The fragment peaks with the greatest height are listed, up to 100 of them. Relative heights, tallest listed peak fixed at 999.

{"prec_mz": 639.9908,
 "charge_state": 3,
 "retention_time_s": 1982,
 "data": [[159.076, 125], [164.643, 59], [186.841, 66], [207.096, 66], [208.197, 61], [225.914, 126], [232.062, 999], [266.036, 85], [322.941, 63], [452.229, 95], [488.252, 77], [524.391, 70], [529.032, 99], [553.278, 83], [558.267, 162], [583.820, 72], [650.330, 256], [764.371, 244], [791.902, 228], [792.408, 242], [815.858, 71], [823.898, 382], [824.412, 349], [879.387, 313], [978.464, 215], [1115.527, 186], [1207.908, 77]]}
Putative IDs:
#1 TGIGM[Oxidation]ITLHVDNPTGYGR [99%]
Modifications: oxidation on M5
Molecular formula: C82H132N24O27S
Calculated mass: 1916.9414 Da
Mass error: +4.8 ppm
Intensity explained: 52%
Bonds covered: 9 of 17
Observed mass: 1916.951 Da
Peak identities:
| m/z | ion |
|---|---|
| 452.229 | y4 |
| 553.278 | y5 +T |
| 650.330 | y6 +P |
| 764.371 | y7 +N |
| 879.387 | y8 +D |
| 978.464 | y9 +V |
| 1115.527 | y10 +H |
| 558.267 | y10++ |
| 823.898 | y15++ |
| 159.076 | b2 +TG |
| 791.902 | y15-CH4SO++ |
| 792.408 | y15-CH4SO++ isotope |

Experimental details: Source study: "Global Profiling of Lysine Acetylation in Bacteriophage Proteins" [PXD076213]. The sample was digested using trypsin. The fragmentation method was HCD, and the measurements were made on Q Exactive HF.